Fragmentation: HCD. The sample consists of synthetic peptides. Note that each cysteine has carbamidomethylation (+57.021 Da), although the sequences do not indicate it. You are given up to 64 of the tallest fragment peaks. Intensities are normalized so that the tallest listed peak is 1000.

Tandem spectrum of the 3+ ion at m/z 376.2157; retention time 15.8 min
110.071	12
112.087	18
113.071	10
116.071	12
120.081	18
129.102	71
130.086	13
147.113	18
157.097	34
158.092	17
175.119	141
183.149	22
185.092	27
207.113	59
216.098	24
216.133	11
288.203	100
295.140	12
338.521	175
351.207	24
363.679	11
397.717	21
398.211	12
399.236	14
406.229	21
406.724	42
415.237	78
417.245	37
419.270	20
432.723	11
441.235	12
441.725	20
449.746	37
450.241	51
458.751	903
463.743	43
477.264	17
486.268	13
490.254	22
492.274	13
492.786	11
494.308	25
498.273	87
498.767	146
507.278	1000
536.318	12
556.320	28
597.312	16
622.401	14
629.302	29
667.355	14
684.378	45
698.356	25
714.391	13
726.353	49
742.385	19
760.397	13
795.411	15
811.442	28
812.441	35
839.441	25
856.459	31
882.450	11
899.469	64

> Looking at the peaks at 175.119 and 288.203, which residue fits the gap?
The spacing comes out at 113.084. That corresponds to leucine or isoleucine (L/I), residue mass 113.084.

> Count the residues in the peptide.
9 residues in total.

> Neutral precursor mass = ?
Using (m/z − 1.00728) × 3, the mass is 1125.625 Da.

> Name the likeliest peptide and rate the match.
LPSQQREIR
Match confidence: 0.99

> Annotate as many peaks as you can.
507.278 is y8++, 458.751 is y7++, 338.521 is y8+++, 498.767 is y8-NH3++, 175.119 is y1+, 288.203 is y2+, 498.273 is y8-H2O++, 415.237 is y6++, 899.469 is y7-NH3+, 450.241 is y7-NH3++, 726.353 is internal PSQQRE, 684.378 is y5-NH3+, 406.724 is y6-NH3++, 417.245 is y3+, 449.746 is y7-H2O++, 812.441 is y6-NH3+, 157.097 is internal PS-CO, 811.442 is a7+, 556.320 is y4-NH3+, 185.092 is internal PS, 839.441 is b7+, 216.098 is internal SQ, 351.207 is y5++, 183.149 is a2+, 406.229 is y6-H2O++, 112.087 is immonium R-NH3, 158.092 is y1-NH3+, 597.312 is internal PSQQR, 399.236 is y3-H2O+